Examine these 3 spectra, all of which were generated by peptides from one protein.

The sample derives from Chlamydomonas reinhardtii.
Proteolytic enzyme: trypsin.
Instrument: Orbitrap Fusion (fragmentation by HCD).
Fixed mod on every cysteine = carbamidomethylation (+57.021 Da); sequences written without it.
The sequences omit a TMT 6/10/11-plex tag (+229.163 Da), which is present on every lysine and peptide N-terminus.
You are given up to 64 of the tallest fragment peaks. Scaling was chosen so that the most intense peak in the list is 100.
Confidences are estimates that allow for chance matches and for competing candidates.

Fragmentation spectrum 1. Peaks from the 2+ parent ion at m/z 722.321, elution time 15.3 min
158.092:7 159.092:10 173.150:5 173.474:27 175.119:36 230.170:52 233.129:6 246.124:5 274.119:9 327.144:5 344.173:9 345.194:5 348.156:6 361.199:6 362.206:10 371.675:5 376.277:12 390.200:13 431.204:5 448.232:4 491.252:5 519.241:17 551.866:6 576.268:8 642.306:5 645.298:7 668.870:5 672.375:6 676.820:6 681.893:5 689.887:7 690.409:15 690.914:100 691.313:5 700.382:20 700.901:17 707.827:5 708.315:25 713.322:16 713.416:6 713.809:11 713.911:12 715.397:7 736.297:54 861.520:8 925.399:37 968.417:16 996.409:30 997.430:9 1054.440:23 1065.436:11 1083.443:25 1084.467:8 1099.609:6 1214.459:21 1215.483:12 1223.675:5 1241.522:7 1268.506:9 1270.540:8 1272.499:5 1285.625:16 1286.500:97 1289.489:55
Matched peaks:
mz,ion
158.09,y1-NH3
159.09,W immonium
175.12,y1
230.17,whole tag
344.17,y2-NH3
348.16,internal-PYS
361.20,y2
362.21,a1
390.20,b1
431.20,y3-NH3
448.23,y3
491.25,a2
519.24,b2
576.27,b3
691.31,y5-NH3
713.32,precursor-H2O++
713.81,precursor-NH3++
736.30,b4
925.40,y7
968.42,a6
996.41,b6
1054.44,y8
1065.44,b7-H2O
1083.44,b7
Peptide candidates:
1. CEGCPYSWR	99%

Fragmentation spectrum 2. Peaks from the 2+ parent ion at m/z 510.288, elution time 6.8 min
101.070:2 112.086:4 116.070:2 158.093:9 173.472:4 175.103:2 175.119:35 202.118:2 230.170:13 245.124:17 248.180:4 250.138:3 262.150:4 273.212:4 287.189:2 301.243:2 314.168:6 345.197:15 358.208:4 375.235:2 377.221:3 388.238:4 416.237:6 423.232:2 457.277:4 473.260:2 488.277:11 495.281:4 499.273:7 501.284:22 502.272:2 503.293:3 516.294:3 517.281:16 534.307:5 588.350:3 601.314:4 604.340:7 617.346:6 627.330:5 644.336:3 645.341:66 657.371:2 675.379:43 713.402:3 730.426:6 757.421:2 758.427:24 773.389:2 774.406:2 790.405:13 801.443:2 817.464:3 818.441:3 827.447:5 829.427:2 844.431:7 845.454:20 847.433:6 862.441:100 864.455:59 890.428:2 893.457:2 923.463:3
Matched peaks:
mz,ion
101.07,Q immonium
112.09,R-NH3 immonium
158.09,y1-NH3
175.12,y1
230.17,whole tag
245.12,y2-NH3
262.15,y2
345.20,b1
358.21,y3-NH3
375.24,y3
388.24,a2
416.24,b2
499.27,b3-H2O
501.28,precursor-H2O++
503.29,y4
517.28,b3
604.34,y5
617.35,a4
627.33,b4-H2O
645.34,b4
657.37,y6-H2O
675.38,y6
730.43,a5
758.43,b5
817.46,a6
827.45,b6-H2O
845.45,b6
Peptide candidates:
1. DATQISR	99%

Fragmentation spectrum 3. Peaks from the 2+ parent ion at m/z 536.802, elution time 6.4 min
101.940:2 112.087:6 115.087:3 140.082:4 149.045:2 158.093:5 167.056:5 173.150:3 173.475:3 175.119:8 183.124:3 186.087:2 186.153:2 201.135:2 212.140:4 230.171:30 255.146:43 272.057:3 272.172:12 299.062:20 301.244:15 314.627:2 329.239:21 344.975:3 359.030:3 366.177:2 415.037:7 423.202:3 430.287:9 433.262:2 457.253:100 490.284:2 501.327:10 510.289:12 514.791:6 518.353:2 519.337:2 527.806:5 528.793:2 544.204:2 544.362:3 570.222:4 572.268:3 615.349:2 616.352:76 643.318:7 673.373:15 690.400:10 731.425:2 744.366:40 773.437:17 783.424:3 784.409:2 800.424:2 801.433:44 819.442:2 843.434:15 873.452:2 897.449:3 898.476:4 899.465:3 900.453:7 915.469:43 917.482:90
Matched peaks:
mz,ion
112.09,R-NH3 immonium
158.09,y1-NH3
175.12,y1
186.09,internal-GQ
230.17,whole tag
255.15,y2-NH3
272.17,y2
301.24,a1
329.24,b1
430.29,b2
457.25,y4
501.33,b3
616.35,b4
643.32,y6
673.37,b5
744.37,y7
773.44,a6
783.42,b6-H2O
784.41,b6-NH3
801.43,b6
Peptide candidates:
1. VTADGQPR	99%

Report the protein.
Flagellar associated protein (CHLRE_02g077800v5, A0A2K3E0C1).

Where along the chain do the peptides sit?
VTADGQPR (64-71), CEGCPYSWR (654-662), DATQISR (676-682).

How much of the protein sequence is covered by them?
The coverage comes to 24 of 813 residues, or 3%.